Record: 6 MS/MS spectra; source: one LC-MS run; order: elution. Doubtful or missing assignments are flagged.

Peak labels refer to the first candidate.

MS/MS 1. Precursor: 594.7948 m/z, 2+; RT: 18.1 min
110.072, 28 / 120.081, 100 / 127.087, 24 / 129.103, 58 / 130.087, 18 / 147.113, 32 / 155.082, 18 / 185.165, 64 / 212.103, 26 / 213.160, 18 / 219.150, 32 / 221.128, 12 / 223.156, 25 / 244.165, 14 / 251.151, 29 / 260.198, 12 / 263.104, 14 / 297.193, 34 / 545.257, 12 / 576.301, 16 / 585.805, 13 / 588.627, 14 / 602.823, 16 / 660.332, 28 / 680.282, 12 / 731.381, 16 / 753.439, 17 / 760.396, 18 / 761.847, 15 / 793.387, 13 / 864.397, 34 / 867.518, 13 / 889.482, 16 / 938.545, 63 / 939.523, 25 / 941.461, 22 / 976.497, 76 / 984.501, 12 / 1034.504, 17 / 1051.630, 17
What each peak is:
| m/z | ion |
|---|---|
| 864.40 | y8 |
| 1034.50 | y10 |
| 155.08 | b2 |
| 212.10 | b3 |
| 984.50 | b10 |
| 127.09 | a2 |
Top hit: GPGLSDKITDAD
Match confidence: tentative, 60%
Also possible: something unlisted - tentative, 40%

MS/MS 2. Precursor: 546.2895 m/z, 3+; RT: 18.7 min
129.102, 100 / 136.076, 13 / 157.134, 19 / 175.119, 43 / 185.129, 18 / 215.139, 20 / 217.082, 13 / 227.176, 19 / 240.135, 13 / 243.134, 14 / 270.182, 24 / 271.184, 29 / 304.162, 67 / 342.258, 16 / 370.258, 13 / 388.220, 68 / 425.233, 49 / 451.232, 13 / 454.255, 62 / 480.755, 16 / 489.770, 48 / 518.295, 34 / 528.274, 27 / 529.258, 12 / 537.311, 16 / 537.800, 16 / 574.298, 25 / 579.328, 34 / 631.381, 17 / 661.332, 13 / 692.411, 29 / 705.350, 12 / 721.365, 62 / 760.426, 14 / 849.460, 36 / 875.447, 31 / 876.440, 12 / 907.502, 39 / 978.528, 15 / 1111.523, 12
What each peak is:
| m/z | ion |
|---|---|
| 175.12 | y1 |
| 1111.52 | y8 |
| 661.33 | y10(2+) |
| 136.08 | Y immonium |
Top hit: KVSPIYDDTQKWR picked at isotope +1
Match confidence: tentative, 60%
Also possible: YIAADELETITIER - speculative, 15%; something unlisted - speculative, 25%
Another sequence also explains some of the peaks.

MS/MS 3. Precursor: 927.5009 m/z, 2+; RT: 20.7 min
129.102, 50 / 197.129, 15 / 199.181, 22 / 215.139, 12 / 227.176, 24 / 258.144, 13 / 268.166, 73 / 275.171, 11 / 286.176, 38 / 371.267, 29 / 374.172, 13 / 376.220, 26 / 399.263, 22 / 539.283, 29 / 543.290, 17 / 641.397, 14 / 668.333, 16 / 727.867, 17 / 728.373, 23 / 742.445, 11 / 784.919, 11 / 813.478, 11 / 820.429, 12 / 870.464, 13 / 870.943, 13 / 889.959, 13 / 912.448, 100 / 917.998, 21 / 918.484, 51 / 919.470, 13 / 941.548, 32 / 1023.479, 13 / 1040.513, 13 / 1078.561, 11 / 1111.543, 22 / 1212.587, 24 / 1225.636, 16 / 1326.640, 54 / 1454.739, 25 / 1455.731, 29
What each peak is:
| m/z | ion |
|---|---|
| 275.17 | y2 |
| 376.22 | y3 |
| 539.28 | y4 |
| 668.33 | y5 |
| 912.45 | y7 |
| 1040.51 | y8 |
| 1111.54 | y9 |
| 1212.59 | y10 |
| 1326.64 | y11 |
| 1454.74 | y12 |
| 727.87 | y12(2+) |
| 870.46 | y15(2+) |
| 215.14 | b2 |
| 286.18 | b3 |
| 399.26 | b4 |
| 641.40 | b6 |
| 742.45 | b7 |
| 813.48 | b8 |
| 941.55 | b9 |
| 129.10 | y1-H2O |
| 258.14 | y2-NH3 |
| 1023.48 | y8-NH3 |
| 197.13 | b2-H2O |
| 268.17 | b3-H2O |
| 371.27 | a4 |
| 918.00 | prec-H2O(2+) |
| 918.48 | prec-NH3(2+) |
| 374.17 | PFE internal |
| 728.37 | y12(2+) iso1 |
| 1455.73 | y12 iso1 |
Top hit: ITAIKNTAQPFEYTQK picked at isotope +1
Match confidence: firm, 99%
Molecular formula: C84H133N21O26
Calculated monoisotopic mass: 1851.9731 Da
Residues whose order the peaks leave open: P10-F11, Q15-K16

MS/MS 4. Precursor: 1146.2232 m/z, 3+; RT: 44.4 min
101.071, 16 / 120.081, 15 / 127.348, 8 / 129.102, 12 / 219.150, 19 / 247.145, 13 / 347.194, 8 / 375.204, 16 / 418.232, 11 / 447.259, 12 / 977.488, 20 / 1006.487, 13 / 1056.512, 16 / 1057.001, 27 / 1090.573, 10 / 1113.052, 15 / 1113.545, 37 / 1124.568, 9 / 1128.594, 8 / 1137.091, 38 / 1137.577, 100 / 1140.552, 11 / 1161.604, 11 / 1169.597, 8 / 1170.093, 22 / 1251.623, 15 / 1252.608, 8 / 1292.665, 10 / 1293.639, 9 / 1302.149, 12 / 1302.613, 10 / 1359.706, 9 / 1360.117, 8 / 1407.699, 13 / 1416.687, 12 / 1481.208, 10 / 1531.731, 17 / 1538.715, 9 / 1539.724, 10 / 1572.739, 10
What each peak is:
| m/z | ion |
|---|---|
| 447.26 | y4 |
| 977.49 | y9 |
| 1090.57 | y10 |
| 1161.60 | y11 |
| 1292.67 | y12 |
| 1407.70 | y13 |
| 1538.72 | y14 |
| 1056.51 | y21(2+) |
| 1113.05 | y22(2+) |
| 1169.60 | y23(2+) |
| 1416.69 | y27(2+) |
| 1481.21 | y28(2+) |
| 1531.73 | y29(2+) |
| 247.15 | b2 |
| 375.20 | b3 |
| 129.10 | y1-H2O |
| 219.15 | a2 |
| 1140.55 | prec-NH3(3+) |
| 101.07 | Q immonium |
| 120.08 | F immonium |
| 1113.55 | y22(2+) iso1 |
| 1170.09 | y23(2+) iso1 |
| 1539.72 | y14 iso1 |
Top hit: VFQTEN[+0.9840]DTYIITGSGTAVMDMAISNTLDKGDK
Match confidence: tentative, 50%
Also possible: VFQTENDTYIITGSGTAVMDMAISNTLDKGDK picked at isotope +1 - tentative, 40%
A deamidated peptide is hard to tell from a heavier isotope of the unmodified one.

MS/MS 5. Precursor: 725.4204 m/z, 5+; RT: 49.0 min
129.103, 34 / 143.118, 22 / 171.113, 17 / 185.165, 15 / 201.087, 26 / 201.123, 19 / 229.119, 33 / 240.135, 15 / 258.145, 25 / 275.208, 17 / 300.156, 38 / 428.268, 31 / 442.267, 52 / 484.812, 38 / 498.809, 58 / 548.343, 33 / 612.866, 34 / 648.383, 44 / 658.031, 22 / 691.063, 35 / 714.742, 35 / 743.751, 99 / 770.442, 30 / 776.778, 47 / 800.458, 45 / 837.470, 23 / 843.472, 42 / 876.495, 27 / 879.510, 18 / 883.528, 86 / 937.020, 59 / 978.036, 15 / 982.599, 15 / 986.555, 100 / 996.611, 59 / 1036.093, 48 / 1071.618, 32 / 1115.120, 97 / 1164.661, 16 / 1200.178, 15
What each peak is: nothing assigned
Top hit: unassigned

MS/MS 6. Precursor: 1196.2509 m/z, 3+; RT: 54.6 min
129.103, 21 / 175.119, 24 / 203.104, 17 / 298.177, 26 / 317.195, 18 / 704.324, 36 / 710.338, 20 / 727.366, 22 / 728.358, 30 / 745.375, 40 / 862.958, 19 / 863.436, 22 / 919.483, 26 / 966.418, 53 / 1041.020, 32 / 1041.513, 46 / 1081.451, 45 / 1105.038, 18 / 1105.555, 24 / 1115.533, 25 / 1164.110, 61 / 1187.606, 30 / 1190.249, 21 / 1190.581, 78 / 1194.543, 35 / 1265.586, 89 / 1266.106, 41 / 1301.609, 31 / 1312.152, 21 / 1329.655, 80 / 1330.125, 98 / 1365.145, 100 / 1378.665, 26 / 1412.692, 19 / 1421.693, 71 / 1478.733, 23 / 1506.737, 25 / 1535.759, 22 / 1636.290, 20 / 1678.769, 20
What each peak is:
| m/z | ion |
|---|---|
| 175.12 | y1 |
| 317.20 | y3 |
| 704.32 | y6 |
| 966.42 | y8 |
| 1081.45 | y9 |
| 1194.54 | y10 |
| 1265.59 | y11 |
| 1378.67 | y12 |
| 1506.74 | y13 |
| 1678.77 | y15 |
| 1329.66 | y25(2+) |
| 1365.15 | y26(2+) |
| 1421.69 | y27(2+) |
| 1636.29 | y31(2+) |
| 203.10 | b2 |
| 745.38 | b7 |
| 919.48 | b18(2+) |
| 1041.02 | b21(2+) |
| 1105.04 | b22(2+) |
| 1412.69 | y27-H2O(2+) |
| 298.18 | b3-H2O |
| 727.37 | b7-H2O |
| 728.36 | b7-NH3 |
| 1190.25 | prec-H2O(3+) |
| 1190.58 | prec-NH3(3+) |
| 1041.51 | b21(2+) iso1 |
Top hit: TTLSDNLLAGAGMISKELAGDQLALDFDEEEAAR + a sodium ion in place of a proton (+21.982 Da) (site open)
Match confidence: tentative, 40%
Also possible: something unlisted - tentative, 60%

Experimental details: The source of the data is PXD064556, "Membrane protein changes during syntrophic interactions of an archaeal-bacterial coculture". Species in the dataset: Nitratidesulfovibrio vulgaris str. Hildenborough and Methanococcus maripaludis S2. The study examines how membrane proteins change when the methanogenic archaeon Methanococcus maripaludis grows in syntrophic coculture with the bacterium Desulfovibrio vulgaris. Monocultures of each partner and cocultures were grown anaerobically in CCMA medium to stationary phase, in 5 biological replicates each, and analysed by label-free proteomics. Conditions of this sample: treatment: monoculture; material: whole cells; medium: CCMA medium, anaerobic, 37 °C; time: stationary phase. Proteolytic enzyme: trypsin. Spectra from Orbitrap Exploris 480, fragmentation method HCD.